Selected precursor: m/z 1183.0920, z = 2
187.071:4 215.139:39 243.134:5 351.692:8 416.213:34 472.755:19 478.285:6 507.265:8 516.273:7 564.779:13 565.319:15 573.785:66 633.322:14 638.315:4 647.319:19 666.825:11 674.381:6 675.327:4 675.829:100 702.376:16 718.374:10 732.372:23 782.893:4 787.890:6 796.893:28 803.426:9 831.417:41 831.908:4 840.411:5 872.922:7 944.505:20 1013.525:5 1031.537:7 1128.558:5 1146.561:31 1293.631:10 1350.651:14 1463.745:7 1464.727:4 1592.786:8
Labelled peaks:
* 675.829 = b10++
* 831.417 = b5+
* 215.139 = y2+
* 1146.561 = b8+
* 796.893 = b12++
* 732.372 = b11++
* 944.505 = b6+
* 702.376 = b4+
* 565.319 = b3+
* 1350.651 = b10+
* 666.825 = b10-H2O++
* 1293.631 = b9+
* 803.426 = a5+
* 1592.786 = b12+
* 1463.745 = b11+
* 1031.537 = b7+
* 674.381 = a4+
* 478.285 = b2+
* 787.890 = b12-H2O++
* 840.411 = b13++
* 1128.558 = b8-H2O+
* 243.134 = int(EL)
* 1013.525 = b7-H2O+
* 187.071 = int(GE)
Assignment: [TMT6plex]-TFSHELSDFGLESTAGEIPV (prob. 0.99)
Chemical formula: C103[13C]4H162N23[15N]O36; Calculated mass: 2364.1688 Da; Error: +0.3 ppm; Share of listed intensity explained: 65%; Species: Homo sapiens; Precursor neutral mass: 2364.169 Da; Order not shown by the fragments: T1-F2, T14-I18, P19-V20

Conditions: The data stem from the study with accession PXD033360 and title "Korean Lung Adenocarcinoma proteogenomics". The sample originates from Homo sapiens. Sample details: material: lung tissue; clinical group: never-smoker lung adenocarcinoma without EGFR or ALK alteration; extract: tryptic peptides, high-pH reversed-phase fraction, global proteome; fraction: 3. Proteins were subjected to digestion with trypsin. Fragment spectra were generated by HCD and measured on Q Exactive.